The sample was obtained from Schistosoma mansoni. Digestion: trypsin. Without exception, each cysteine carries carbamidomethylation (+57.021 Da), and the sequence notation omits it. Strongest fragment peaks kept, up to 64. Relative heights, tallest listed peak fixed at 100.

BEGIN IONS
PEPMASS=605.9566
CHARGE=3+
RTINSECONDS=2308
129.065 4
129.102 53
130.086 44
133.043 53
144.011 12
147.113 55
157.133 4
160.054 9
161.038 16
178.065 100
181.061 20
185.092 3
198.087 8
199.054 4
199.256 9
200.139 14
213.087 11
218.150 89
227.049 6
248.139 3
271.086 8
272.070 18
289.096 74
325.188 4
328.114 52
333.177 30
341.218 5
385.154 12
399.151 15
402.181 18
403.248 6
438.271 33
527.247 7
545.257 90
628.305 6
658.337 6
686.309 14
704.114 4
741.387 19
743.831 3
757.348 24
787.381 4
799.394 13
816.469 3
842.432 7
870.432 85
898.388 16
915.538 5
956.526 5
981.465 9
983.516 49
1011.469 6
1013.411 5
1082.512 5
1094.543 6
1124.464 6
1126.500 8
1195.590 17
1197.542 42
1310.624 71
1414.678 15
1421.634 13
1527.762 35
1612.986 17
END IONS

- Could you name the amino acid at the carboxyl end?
  K (lysine).

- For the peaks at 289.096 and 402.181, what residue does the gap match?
  Delta = 113.085; match: leucine or isoleucine (L/I) (residue mass 113.084).

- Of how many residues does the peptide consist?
  The peptide has 16 residues.

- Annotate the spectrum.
  129.102 → y1-H2O
130.086 → y1-NH3
133.043 → a1
147.113 → y1
185.092 → internal PD-CO
200.139 → y2-H2O
213.087 → internal PD
218.150 → y2
271.086 → b2-H2O
272.070 → b2-NH3
289.096 → b2
328.114 → internal PDD
333.177 → y3
385.154 → b3-NH3
399.151 → internal PDDA
402.181 → b3
527.247 → y5-H2O
545.257 → y5
658.337 → y6
787.381 → y7
1011.469 → b9-H2O
1414.678 → y13
1527.762 → y14

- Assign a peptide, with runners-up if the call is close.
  {"CQLAIDRGDELPDDAK": 0.99}